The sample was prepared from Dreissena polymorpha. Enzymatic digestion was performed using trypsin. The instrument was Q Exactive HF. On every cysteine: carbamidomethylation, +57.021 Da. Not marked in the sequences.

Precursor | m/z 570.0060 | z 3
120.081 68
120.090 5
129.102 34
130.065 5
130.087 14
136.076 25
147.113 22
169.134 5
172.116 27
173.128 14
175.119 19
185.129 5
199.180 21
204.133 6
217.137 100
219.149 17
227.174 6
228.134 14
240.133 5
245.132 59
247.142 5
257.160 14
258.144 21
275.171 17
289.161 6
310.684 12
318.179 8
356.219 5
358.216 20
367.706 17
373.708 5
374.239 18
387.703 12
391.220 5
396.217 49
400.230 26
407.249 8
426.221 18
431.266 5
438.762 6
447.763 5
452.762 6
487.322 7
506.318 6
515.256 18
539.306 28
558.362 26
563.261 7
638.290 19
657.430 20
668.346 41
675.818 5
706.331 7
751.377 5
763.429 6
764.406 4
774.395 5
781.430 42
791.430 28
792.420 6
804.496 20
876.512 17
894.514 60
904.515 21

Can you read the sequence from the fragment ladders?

Precursor m/z 570.0060, charge 3+, neutral mass 1706.996 Da.

y-ion series, C-terminus onward, starting at 19.018 (water plus a proton):
y1 147.113: +128.095 = K
y2 275.171: +128.058 = Q
y3 374.239: +99.068 = V
y4 487.322: +113.083 = L/I
y5 558.362: +71.040 = A
y6 657.430: +99.068 = V
y7 804.496: +147.066 = F
Intact peptide (MH+) less the final y ion: 903.51 = a gap of unknown composition

b series | from N-terminus | start H+ (1.007):
b? 407.249: +406.242 = a gap of unknown composition
b? 506.318: +99.069 = V
b? 791.430: +285.112 = a gap of unknown composition
b? 904.515: +113.085 = L/I

Combined: (406.242 Da)V(285.112 Da)LFVALVQK. These steps give only the mass of each gap. Read L as L or I.

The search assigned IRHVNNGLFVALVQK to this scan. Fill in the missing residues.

406.242: IRH, 406.244 by calculation
285.112: NNG, 285.107 by calculation
Total: 1706.994 Da calculated, 1706.996 Da from the precursor.

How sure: 99%
Interpreted peaks:
  120.081 imm(F)
  129.102 y(1)-H2O
  130.087 y(1)-NH3
  147.113 y(1)
  257.160 y(2)-H2O
  258.144 y(2)-NH3
  275.171 y(2)
  310.684 b(5)++
  318.179 GLF internal
  367.706 b(6)++
  374.239 y(3)
  387.703 b(7)-NH3++
  396.217 b(7)++
  407.249 b(3)
  431.266 LFVA internal
  452.762 b(8)++
  487.322 y(4)
  506.318 b(4)
  558.362 y(5)
  657.430 y(6)
  763.429 a(7)
  774.395 b(7)-NH3
  791.430 b(7)
  804.496 y(7)
  876.512 a(8)
  904.515 b(8)
Apparently also in the isolation window: MILLEIHNR (2+, m/z 569.82): y(1) 175.119, b(2) 245.132, y(2) 289.161, b(3) 358.216, y(3) 426.221, y(4) 539.306, y(5) 668.346, y(6) 781.430, y(7) 894.514